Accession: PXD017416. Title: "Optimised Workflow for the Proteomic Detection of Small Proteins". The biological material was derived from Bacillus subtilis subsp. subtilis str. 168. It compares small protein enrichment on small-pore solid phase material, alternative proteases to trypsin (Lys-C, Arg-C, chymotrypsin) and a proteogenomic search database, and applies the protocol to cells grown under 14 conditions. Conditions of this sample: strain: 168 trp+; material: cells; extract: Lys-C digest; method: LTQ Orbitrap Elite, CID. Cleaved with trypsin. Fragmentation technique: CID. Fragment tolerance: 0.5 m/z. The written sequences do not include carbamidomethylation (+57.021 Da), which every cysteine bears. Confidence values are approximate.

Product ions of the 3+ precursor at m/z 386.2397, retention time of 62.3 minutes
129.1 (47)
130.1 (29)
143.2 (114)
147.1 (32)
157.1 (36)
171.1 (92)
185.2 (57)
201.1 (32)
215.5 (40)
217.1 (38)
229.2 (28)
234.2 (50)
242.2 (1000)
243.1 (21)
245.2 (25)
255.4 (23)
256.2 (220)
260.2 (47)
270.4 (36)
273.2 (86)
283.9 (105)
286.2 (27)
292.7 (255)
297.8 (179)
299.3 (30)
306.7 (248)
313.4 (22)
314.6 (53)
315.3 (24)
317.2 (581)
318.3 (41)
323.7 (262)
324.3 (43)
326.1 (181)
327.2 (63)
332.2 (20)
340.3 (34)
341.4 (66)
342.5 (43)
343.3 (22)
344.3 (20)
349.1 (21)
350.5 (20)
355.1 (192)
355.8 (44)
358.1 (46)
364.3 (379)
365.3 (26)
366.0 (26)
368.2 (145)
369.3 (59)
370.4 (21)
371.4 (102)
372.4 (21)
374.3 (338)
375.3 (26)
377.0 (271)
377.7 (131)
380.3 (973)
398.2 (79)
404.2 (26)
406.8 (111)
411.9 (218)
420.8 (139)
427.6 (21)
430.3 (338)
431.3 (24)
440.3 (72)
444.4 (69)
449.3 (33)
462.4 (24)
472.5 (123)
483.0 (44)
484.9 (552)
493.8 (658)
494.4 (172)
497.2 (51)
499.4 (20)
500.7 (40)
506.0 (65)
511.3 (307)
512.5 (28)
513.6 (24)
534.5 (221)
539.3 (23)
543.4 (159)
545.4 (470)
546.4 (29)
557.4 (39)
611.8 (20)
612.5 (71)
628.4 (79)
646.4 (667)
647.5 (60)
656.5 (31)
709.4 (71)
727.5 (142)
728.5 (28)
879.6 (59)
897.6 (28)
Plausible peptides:
- AVRALTDLGIK	high, 99%
Mods: none
Elemental formula: C51H93N15O15
Intensity explained: 56%
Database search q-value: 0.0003
Stretches of unproven order: R3-L5
Matched peaks: 242.2 [y2-H2O], 646.4 [y6], 493.8 [y9(2+)], 317.2 [y3], 545.4 [y5], 364.3 [b7(2+)], 430.3 [y4], 511.3 [b5], 323.7 [y6(2+)], 306.7 [b6(2+)], 534.5 [y10-H2O(2+)], 256.2 [b5(2+)], 411.9 [b8-H2O(2+)], 297.8 [b6-H2O(2+)], 543.4 [y10(2+)], 727.5 [b7], 420.8 [b8(2+)], 143.2 [a2], 406.8 [y8-H2O(2+)], 371.4 [y7-H2O(2+)], 171.1 [b2], 273.2 [y5(2+)], 612.5 [b6], 647.5 [y6 iso1], 129.1 [y1-H2O], 260.2 [y2], 147.1 [y1], 546.4 [y5 iso1], 512.5 [b5 iso1], 728.5 [b7 iso1], 431.3 [y4 iso1]